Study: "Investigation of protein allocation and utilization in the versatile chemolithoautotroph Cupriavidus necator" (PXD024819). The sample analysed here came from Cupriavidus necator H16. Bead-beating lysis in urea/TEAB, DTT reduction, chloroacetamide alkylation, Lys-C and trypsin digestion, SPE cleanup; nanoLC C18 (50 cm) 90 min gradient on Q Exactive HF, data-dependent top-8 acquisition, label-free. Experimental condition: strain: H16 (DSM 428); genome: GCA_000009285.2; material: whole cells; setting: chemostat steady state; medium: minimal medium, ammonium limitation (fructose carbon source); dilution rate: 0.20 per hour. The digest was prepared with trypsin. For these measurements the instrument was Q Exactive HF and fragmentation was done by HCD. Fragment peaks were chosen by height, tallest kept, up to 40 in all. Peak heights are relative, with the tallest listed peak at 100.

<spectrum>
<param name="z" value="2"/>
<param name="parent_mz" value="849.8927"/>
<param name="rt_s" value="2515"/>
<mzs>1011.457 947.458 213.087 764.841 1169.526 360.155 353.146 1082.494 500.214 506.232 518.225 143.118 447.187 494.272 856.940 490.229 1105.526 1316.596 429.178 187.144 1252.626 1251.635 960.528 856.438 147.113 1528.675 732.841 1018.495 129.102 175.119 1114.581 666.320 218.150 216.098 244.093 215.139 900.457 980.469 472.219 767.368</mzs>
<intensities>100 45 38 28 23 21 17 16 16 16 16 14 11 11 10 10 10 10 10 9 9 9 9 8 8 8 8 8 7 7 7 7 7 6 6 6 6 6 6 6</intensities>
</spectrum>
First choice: AVPDFSAPM(ox)TGDATFR
Reliability: 0.99
Mods: oxidation on M9
Elemental formula: C74H111N19O25S
Bond coverage: 9 of 15
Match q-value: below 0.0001
Protein: thioredoxin-dependent peroxiredoxin (H16_A2269, Q0K9F5)
Position in protein: 8-23
Measured neutral mass: 1697.771 Da
Ion assignments: 143.118 a2; 175.119 y1; 213.087 int(PD); 244.093 int(GDA); 360.155 int(PDF); 447.187 int(PDFS); 494.272 y4; 506.232 y9²⁺; 518.225 int(PDFSA); 666.320 y6; 732.841 y14-CH4SO²⁺; 764.841 y14²⁺; 767.368 y7; 947.458 y9-CH4SO; 1011.457 y9; 1018.495 y10-CH4SO; 1082.494 y10; 1105.526 y11-CH4SO; 1169.526 y11; 1316.596 y12; 1528.675 y14